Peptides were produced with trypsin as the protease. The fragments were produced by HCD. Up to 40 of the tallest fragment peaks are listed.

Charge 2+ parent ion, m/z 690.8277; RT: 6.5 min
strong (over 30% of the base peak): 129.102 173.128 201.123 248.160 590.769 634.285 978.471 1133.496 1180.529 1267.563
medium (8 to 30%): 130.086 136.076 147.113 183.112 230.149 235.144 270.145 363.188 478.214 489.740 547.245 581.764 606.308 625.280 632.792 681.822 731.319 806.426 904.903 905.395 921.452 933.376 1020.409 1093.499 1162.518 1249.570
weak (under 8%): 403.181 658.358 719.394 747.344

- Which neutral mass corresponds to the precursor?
  The calculation (m/z − 1.00728) × 2 returns 1379.641 Da.

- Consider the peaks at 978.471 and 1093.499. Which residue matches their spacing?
  The residue matching the gap of 115.028 is aspartate (D), residue mass 115.027.

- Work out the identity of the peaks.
  y1-H2O = 129.102, y1-NH3 = 130.086, y1 = 147.113, a2 = 173.128, b2-H2O = 183.112, b2 = 201.123, b3-H2O = 270.145, b4 = 403.181, y4 = 478.214, y9²⁺ = 489.740, y11-H2O²⁺ = 581.764, y11²⁺ = 590.769, y5 = 606.308, y12-H2O²⁺ = 625.280, y12²⁺ = 634.285, precursor-H2O²⁺ = 681.822, y6 = 719.394, y7 = 806.426, y8 = 921.452, y9 = 978.471, y10 = 1093.499, y11-H2O = 1162.518, y11 = 1180.529, y12 = 1267.563

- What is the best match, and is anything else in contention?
  ISSDGDSLKEDSK 0.98

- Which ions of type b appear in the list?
  b2 and b4.

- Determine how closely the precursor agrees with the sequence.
  That is an error of -0.6 ppm, since the calculated m/z is 690.8281.

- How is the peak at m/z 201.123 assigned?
  The ion at m/z 201.123 is b2, corresponding to the first 2 residues (IS), charge 1+.